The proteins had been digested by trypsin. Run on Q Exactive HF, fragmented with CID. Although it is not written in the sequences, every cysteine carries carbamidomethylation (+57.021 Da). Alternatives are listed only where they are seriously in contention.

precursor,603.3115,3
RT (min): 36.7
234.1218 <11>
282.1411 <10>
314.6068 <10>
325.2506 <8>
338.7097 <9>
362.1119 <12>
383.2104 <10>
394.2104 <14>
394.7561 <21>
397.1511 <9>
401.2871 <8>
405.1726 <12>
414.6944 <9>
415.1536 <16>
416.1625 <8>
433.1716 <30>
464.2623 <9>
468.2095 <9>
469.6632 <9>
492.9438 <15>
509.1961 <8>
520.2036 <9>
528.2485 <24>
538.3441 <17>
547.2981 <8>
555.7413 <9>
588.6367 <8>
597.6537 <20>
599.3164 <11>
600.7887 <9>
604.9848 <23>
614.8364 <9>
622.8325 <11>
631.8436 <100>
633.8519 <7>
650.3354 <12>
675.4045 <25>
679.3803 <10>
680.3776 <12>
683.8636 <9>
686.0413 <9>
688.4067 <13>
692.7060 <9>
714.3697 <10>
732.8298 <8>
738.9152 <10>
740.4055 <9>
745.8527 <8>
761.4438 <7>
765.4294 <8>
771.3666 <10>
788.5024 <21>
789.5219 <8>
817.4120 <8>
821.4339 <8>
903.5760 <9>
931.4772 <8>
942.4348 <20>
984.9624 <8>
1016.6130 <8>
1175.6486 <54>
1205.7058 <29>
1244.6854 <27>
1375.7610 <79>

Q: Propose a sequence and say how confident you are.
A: [-17.0265]-QGYTLSCNLLHHLLR - confident

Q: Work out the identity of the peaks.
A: 401.2871 = y3, 538.3441 = y4, 675.4045 = y5, 1175.6486 = y9, 631.8436 = y10++, 1375.7610 = y11, 738.9152 = y12++, 492.9438 = y12+++, 547.2981 = y13+++, 433.1716 = b4, 817.4120 = b14++, 622.8325 = y10-H2O++, 679.3803 = y11-H2O++, 528.2485 = b5-H2O, 362.1119 = internal SCN